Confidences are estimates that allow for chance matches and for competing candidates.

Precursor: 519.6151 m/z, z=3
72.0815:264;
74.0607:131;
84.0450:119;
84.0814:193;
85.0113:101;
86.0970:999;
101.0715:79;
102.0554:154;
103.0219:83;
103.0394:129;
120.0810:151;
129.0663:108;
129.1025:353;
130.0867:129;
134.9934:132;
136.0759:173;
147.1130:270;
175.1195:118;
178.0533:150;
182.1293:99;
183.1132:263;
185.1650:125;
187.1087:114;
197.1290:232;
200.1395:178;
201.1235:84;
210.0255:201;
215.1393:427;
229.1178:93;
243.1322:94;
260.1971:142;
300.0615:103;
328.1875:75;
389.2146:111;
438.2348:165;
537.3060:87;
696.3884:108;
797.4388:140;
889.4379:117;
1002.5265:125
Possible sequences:
- QVLDVLEENKANGK [0.90]
Mods: none
Calculated mass: 1555.8206 Da
Precursor error: +1.9 ppm
Bond coverage: 5 of 13
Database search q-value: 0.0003
Protein: ISWI chromatin-remodeling complex ATPase ISW1 (ISW1, P38144)
Protein positions: 135-148
Species: Saccharomyces cerevisiae
Neutral mass: 1555.823 Da
Residues whose order the peaks leave open: Q1-V5, E8-K10, A11-G13
Assigned peaks:
- V immonium, 72.0815
- y1^2+, 74.0607
- E-H2O immonium, 84.0450
- K-NH3 immonium, 84.0814
- L/I immonium, 86.0970
- a1, 101.0715
- E immonium, 102.0554
- y1-H2O, 129.1025
- y1-NH3, 130.0867
- y1, 147.1130
- y2-NH3, 187.1087
- a2, 200.1395
- internal LD-CO, 201.1235
- internal LE-CO, 215.1393
- internal LD, 229.1178
- internal LE, 243.1322
- internal VLD, 328.1875
- y4, 389.2146
- b4-H2O, 438.2348
- b5-H2O, 537.3060
- b7, 797.4388
- y8, 889.4379
- y9, 1002.5265

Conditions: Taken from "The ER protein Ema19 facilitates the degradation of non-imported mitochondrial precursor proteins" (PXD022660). Species listed for the study: Chlamydomonas reinhardtii and Saccharomyces cerevisiae. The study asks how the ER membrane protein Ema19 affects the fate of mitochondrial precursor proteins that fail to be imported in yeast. Sample details: material: cell lysate; medium: full medium with 2% glucose; extract: GFP-Trap co-immunoprecipitation, on-bead tryptic digest. enzyme=trypsin. Mass spectrometer used: Q Exactive HF. Multiply charged fragments may be listed at their singly charged m/z, since the data were charge-deconvoluted.